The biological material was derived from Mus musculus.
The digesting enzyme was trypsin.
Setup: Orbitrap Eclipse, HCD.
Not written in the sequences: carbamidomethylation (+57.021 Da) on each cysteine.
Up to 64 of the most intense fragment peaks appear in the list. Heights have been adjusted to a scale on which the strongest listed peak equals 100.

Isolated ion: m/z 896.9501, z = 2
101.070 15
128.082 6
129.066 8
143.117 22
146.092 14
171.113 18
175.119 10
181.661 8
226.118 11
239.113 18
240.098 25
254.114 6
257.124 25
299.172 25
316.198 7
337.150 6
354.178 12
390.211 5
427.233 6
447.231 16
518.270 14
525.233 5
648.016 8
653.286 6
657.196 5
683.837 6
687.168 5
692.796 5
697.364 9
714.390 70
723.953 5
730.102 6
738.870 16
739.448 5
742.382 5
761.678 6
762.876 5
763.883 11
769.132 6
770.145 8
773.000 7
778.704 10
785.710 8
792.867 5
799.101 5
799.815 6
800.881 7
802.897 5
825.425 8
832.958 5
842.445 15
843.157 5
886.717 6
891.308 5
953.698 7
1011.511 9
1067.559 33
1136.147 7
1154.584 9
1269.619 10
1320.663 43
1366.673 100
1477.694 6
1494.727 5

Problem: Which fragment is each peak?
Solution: 175.119: y1, 390.211: y3, 447.231: y4, 518.270: y5, 714.390: y7, 842.445: y8, 1067.559: y10, 1154.584: y11, 1269.619: y12, 1366.673: y13, 683.837: y13^2+, 1494.727: y14, 171.113: b2, 299.172: b3, 427.233: b4, 697.364: y7-NH3, 825.425: y8-NH3, 1477.694: y14-NH3, 738.870: y14-H2O^2+, 802.897: y15-H2O^2+, 143.117: a2, 129.066: internal AG, 226.118: internal QP, 257.124: internal QQ, 354.178: internal QQP, 525.233: internal PS(fo)SPQ, 653.286: internal PS(fo)SPQQ, 101.070: immonium Q

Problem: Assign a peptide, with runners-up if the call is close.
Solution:
1. AVQQPS(fo)SPQQPVAGSQR: 0.85
2. AVQQPSS(fo)PQQPVAGSQR: 0.05
Positional isomers that this scan does not fully resolve.

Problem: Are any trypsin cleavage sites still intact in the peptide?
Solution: None.

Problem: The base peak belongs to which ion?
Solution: At m/z 1366.673 the ion is y13, which denotes the last 13 residues (PSSPQQPVAGSQR), charge 1+.

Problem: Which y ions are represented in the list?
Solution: y1, y3, y4, y5, y7, y8, y10, y11, y12, y13 and y14.